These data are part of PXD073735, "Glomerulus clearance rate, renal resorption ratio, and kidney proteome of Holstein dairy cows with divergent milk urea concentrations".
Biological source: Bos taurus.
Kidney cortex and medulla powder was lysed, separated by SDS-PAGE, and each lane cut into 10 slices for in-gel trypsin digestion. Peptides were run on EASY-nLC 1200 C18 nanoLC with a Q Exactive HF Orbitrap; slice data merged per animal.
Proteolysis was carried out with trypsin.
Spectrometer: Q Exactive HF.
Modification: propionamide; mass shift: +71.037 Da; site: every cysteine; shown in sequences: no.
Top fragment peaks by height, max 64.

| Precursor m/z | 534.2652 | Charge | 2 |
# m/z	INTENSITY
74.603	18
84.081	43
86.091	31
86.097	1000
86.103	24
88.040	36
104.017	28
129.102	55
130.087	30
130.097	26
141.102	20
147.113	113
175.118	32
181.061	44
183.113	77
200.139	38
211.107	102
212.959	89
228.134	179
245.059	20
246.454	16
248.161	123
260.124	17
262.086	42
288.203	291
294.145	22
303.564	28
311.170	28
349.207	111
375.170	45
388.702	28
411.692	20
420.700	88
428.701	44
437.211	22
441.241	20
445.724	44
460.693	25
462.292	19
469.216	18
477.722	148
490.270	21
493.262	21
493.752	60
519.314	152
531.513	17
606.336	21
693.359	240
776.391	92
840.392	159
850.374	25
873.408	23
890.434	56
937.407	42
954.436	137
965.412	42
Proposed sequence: INM(+15.99)CGLTTK
Confidence in the match: 99%
Modifications: oxidation on M3 | Formula: C43H78N12O15S2 | Theoretical neutral mass: 1066.5151 Da | Mass error: +0.7 ppm | Share of listed intensity explained: 73% | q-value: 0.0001 | Protein: Aspartate aminotransferase, cytoplasmic (GOT1, P33097) | Organism: Bos taurus | Neutral mass: 1066.516 Da | Order taken from the database: none
Assignments: 84.081 (immonium K-NH3); 86.097 (immonium L/I); 129.102 (y1-H2O); 130.087 (y1-NH3); 147.113 (y1); 200.139 (a2); 211.107 (b2-NH3); 228.134 (b2); 248.161 (y2); 262.086 (NM(+15.99) internal); 311.170 (b3-CH4SO); 349.207 (y3); 375.170 (b3); 388.702 (y7-CH4SO++); 411.692 (y7-H2O++); 420.700 (y7++); 445.724 (y8-CH4SO++); 462.292 (y4); 469.216 (y8-NH3++); 477.722 (y8++); 519.314 (y5); 693.359 (y6); 776.391 (y7-CH4SO); 840.392 (y7); 890.434 (y8-CH4SO); 937.407 (y8-NH3); 954.436 (y8)